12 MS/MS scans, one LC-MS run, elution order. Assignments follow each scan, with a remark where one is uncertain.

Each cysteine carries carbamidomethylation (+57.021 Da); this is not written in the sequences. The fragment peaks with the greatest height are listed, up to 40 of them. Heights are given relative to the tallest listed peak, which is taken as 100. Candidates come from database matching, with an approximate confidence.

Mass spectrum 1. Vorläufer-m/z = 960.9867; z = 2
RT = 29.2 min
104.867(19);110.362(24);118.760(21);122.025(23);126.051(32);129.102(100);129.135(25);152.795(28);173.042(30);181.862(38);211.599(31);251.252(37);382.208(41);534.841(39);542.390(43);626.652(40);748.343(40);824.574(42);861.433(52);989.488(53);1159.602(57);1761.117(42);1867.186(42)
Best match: KVNYEQGIQLENETQK
Probability correct: 0.90
Competing matches: none
Peak assignments: 129.10 -> y1-H2O | 1159.60 -> y10 | 989.49 -> y8 | 861.43 -> y7 | 748.34 -> y6

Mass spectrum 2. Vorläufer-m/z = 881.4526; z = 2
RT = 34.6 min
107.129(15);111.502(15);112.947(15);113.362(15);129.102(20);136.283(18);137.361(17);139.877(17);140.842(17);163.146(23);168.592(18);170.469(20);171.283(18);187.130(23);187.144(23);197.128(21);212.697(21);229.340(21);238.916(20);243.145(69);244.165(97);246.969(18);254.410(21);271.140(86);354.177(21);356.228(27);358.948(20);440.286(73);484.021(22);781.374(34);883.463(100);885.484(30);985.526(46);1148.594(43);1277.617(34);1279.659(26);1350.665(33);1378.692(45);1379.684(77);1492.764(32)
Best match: GGGVITEYTTNTQPVPK
Probability correct: 0.90
Competing matches: none
Peak assignments: 244.17 -> y2 | 271.14 -> b4 | 440.29 -> y4 | 243.15 -> a4 | 985.53 -> y9 | 1378.69 -> y12 | 1148.59 -> y10 | 129.10 -> y1-H2O

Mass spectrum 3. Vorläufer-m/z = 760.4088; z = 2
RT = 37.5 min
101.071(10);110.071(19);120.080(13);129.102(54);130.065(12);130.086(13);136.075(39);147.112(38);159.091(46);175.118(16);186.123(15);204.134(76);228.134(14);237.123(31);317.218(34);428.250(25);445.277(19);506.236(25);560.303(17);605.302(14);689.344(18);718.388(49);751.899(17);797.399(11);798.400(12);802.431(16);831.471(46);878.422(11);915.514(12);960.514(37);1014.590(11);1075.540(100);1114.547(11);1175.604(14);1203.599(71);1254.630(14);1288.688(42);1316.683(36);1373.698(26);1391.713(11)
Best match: YRADVLIEDQLGK
Probability correct: 0.99
Competing matches: none
Peak assignments: 1075.54 -> b9 | 204.13 -> y2 | 1203.60 -> b10 | 129.10 -> y1-H2O | 718.39 -> b6 | 831.47 -> b7 | 1288.69 -> a11 | 136.08 -> imm. Y | 147.11 -> y1 | 960.51 -> b8 | 1316.68 -> b11 | 317.22 -> y3 | 1373.70 -> b12 | 506.24 -> b4 | 428.25 -> y4-NH3 | 445.28 -> y4 | 689.34 -> y6 | 751.90 -> prec-NH3²⁺ | 560.30 -> y5 | 802.43 -> y7 | 186.12 -> y2-H2O | 1175.60 -> a10 | 605.30 -> b5 | 130.09 -> y1-NH3 | 915.51 -> y8 | 1014.59 -> y9 | 101.07 -> imm. Q

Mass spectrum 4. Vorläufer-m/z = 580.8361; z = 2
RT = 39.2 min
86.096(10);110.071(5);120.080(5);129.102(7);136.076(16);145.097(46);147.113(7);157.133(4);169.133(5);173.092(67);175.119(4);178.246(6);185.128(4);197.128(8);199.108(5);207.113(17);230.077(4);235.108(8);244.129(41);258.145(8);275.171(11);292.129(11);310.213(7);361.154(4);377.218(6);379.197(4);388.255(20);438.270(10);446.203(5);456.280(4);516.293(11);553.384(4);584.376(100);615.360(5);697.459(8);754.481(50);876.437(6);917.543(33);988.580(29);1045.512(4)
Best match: TAAYGIPVLQK
Probability correct: 0.99
Competing matches: none
Peak assignments: 584.38 -> y5 | 173.09 -> b2 | 754.48 -> y7 | 145.10 -> a2 | 244.13 -> b3 | 917.54 -> y8 | 988.58 -> y9 | 388.26 -> y3 | 207.11 -> AY-CO internal | 136.08 -> imm. Y | 292.13 -> AYG internal | 275.17 -> y2 | 438.27 -> PVLQ internal | 86.10 -> imm. L/I | 235.11 -> AY internal | 697.46 -> y6 | 258.15 -> y2-NH3 | 197.13 -> PV internal | 310.21 -> IPV internal | 147.11 -> y1 | 129.10 -> y1-H2O | 446.20 -> b5-H2O | 169.13 -> PV-CO internal

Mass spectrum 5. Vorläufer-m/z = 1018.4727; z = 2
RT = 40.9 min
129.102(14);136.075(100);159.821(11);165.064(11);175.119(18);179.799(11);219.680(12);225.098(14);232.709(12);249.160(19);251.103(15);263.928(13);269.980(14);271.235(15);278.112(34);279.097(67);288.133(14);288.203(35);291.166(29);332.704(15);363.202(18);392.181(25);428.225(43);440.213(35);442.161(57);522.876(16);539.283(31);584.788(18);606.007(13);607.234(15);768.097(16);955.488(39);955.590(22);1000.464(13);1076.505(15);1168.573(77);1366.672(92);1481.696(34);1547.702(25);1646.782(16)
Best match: YDYIDPTPWNETIHSGK
Probability correct: 0.90
Competing matches: none
Peak assignments: 136.08 -> imm. Y | 1366.67 -> y12 | 1168.57 -> y10 | 279.10 -> b2 | 442.16 -> b3 | 428.23 -> y4 | 1481.70 -> y13 | 291.17 -> y3 | 392.18 -> DYI internal | 584.79 -> y10²⁺ | 251.10 -> a2 | 129.10 -> y1-H2O | 225.10 -> HS internal

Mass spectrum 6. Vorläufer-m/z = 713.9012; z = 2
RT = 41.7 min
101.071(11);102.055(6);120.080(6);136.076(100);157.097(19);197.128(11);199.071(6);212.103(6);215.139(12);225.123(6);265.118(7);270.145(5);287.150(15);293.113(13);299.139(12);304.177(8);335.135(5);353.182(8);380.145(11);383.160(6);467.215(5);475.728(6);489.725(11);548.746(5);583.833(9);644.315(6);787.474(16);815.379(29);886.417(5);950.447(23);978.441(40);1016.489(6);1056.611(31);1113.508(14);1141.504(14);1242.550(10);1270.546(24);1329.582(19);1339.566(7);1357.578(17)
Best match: EIQPATPIVMVTK
Probability correct: 0.60
Competing matches: none
Peak assignments: 1056.61 -> y10 | 787.47 -> y7 | 215.14 -> a2 | 101.07 -> imm. Q | 583.83 -> y11-H2O²⁺ | 353.18 -> b3-H2O | 225.12 -> b2-H2O | 102.06 -> a1

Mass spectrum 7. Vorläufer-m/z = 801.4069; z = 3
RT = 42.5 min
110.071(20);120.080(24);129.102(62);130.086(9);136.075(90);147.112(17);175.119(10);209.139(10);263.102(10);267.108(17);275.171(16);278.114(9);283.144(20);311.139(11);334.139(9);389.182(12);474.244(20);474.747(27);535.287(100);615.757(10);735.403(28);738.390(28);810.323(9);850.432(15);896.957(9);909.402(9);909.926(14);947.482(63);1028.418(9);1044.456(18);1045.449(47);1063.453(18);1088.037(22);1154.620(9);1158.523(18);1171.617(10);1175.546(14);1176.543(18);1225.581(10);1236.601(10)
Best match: KVPFIDSTGLHNLAVMCEQSR
Probability correct: 0.60
Competing matches: none
Peak assignments: 738.39 -> b14-H2O²⁺ | 120.08 -> imm. F | 1088.04 -> y19²⁺ | 110.07 -> imm. H | 175.12 -> y1 | 810.32 -> y6 | 909.40 -> y7

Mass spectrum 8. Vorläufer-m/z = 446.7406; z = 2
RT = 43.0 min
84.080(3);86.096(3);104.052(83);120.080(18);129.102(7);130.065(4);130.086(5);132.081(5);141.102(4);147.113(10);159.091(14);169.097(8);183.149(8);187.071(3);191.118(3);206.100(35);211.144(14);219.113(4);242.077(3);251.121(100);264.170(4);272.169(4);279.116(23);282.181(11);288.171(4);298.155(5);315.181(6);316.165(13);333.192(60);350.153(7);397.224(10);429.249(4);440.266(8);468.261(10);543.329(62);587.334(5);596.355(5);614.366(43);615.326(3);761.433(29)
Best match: MFAPLWK
Probability correct: 0.99
Competing matches: none
Peak assignments: 251.12 -> a2 | 104.05 -> imm. M | 543.33 -> y4 | 333.19 -> y2 | 614.37 -> y5 | 761.43 -> y6 | 279.12 -> b2 | 120.08 -> imm. F | 211.14 -> PL internal | 159.09 -> imm. W | 316.17 -> y2-NH3 | 282.18 -> APL internal | 397.22 -> PLW internal | 468.26 -> APLW internal | 147.11 -> y1 | 183.15 -> PL-CO internal | 169.10 -> AP internal | 129.10 -> y1-H2O | 350.15 -> b3 | 315.18 -> y2-H2O | 130.09 -> y1-NH3 | 272.17 -> y4²⁺ | 219.11 -> FA internal | 429.25 -> y3-NH3 | 141.10 -> AP-CO internal | 86.10 -> imm. L/I | 84.08 -> imm. K-NH3 | 191.12 -> FA-CO internal

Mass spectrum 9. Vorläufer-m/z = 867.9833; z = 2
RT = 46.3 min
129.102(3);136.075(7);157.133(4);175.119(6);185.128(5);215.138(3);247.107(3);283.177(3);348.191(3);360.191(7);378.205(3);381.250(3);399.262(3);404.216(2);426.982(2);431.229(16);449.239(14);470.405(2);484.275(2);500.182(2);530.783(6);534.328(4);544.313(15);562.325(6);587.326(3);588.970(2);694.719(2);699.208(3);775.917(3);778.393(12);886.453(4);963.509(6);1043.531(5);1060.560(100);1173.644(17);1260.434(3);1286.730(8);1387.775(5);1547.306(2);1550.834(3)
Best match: AIYTLLPGKPFMIDR
Probability correct: 0.99
Competing matches: none
Peak assignments: 1060.56 -> y9 | 1173.64 -> y10 | 431.23 -> b4-H2O | 544.31 -> b5-H2O | 449.24 -> b4 | 778.39 -> y6 | 1286.73 -> y11 | 360.19 -> IYT-H2O internal | 136.08 -> imm. Y | 963.51 -> y8 | 562.33 -> b5 | 175.12 -> y1 | 530.78 -> y9²⁺ | 185.13 -> b2 | 1387.78 -> y12 | 1043.53 -> y9-NH3 | 157.13 -> a2 | 534.33 -> a5 | 587.33 -> y10²⁺ | 378.21 -> IYT internal | 775.92 -> y13²⁺ | 348.19 -> b3 | 215.14 -> TL internal | 381.25 -> LLPG internal | 283.18 -> PGK internal | 1550.83 -> y13

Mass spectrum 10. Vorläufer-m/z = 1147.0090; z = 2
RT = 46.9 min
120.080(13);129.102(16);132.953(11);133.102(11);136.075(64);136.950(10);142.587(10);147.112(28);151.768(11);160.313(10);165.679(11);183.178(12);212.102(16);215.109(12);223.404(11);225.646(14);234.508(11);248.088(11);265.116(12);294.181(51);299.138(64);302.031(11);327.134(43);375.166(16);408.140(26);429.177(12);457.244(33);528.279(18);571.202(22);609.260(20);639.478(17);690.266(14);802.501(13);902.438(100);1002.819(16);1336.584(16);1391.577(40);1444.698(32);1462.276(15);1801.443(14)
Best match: YYEDFMADKLDPNYAYFK
Probability correct: 0.90
Competing matches: none
Peak assignments: 902.44 -> y7 | 136.08 -> imm. Y | 299.14 -> a2 | 294.18 -> y2 | 327.13 -> b2 | 1391.58 -> b11 | 457.24 -> y3 | 1444.70 -> y12 | 147.11 -> y1 | 408.14 -> YED internal | 571.20 -> b4 | 528.28 -> y4 | 129.10 -> y1-H2O | 375.17 -> PNY internal | 212.10 -> PN internal | 120.08 -> imm. F

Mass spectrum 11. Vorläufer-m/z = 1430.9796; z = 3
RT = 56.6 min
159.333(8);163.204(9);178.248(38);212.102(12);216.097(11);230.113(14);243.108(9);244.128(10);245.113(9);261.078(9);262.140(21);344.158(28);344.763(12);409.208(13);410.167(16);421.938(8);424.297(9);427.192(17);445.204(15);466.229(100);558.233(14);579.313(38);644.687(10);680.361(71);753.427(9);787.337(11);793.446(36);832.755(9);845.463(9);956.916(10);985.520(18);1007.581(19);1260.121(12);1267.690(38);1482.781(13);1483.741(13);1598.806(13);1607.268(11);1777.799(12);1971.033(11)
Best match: TNQTMMQDDFTNAQM(ox)TGFDQPFKDNTPYTIITIGFDK
Probability correct: 0.60
Competing matches: TNQTMM(ox)QDDFTNAQMTGFDQPFKDNTPYTIITIGFDK (0.30)
Peak assignments under the best match: 466.23 -> y4 | 680.36 -> y6 | 579.31 -> y5 | 1267.69 -> y11 | 793.45 -> y7 | 344.16 -> b3 | 262.14 -> y2 | 1007.58 -> y9 | 985.52 -> y17²⁺ | 427.19 -> b4-H2O | 445.20 -> b4 | 230.11 -> QT internal | 558.23 -> b5-H2O | 409.21 -> y3 | 1482.78 -> y13 | 212.10 -> QT-H2O internal | 216.10 -> b2 | 244.13 -> y2-H2O | 245.11 -> y2-NH3 | 243.11 -> NQ internal

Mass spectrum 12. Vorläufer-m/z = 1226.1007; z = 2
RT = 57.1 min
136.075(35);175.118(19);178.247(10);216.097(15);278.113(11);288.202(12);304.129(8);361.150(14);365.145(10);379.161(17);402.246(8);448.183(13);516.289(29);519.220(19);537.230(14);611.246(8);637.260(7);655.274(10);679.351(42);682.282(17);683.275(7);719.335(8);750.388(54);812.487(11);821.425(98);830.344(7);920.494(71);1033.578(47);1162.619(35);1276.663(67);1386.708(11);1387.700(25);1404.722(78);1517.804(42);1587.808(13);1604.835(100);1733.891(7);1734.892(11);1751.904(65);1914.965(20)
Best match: ASYNTYFSLQNEIVAAYNNLR
Probability correct: 0.99
Competing matches: none
Peak assignments: 1604.84 -> y14 | 821.43 -> y7 | 1404.72 -> y12 | 920.49 -> y8 | 1276.66 -> y11 | 1751.90 -> y15 | 750.39 -> y6 | 1033.58 -> y9 | 1517.80 -> y13 | 679.35 -> y5 | 1162.62 -> y10 | 136.08 -> imm. Y | 516.29 -> y4 | 1387.70 -> y12-NH3 | 1914.97 -> y16 | 519.22 -> b5-H2O | 175.12 -> y1 | 682.28 -> b6-H2O | 379.16 -> YNT internal | 216.10 -> NT internal | 537.23 -> b5 | 361.15 -> YNT-H2O internal | 1587.81 -> y14-NH3 | 288.20 -> y2 | 1386.71 -> y12-H2O | 278.11 -> YN internal | 1734.89 -> y15-NH3 | 365.15 -> SYN internal | 304.13 -> b3-H2O | 402.25 -> y3 | 1733.89 -> y15-H2O

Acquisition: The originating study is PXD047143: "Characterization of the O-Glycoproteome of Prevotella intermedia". The sample was taken from Prevotella intermedia ATCC 25611 = DSM 20706. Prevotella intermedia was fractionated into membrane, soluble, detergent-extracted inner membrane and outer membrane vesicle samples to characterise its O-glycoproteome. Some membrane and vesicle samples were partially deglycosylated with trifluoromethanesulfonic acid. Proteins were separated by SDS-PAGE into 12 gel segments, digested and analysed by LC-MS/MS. Experimental condition: strain: ATCC 25611. Proteins were digested with trypsin. Instrument | Orbitrap Fusion Lumos.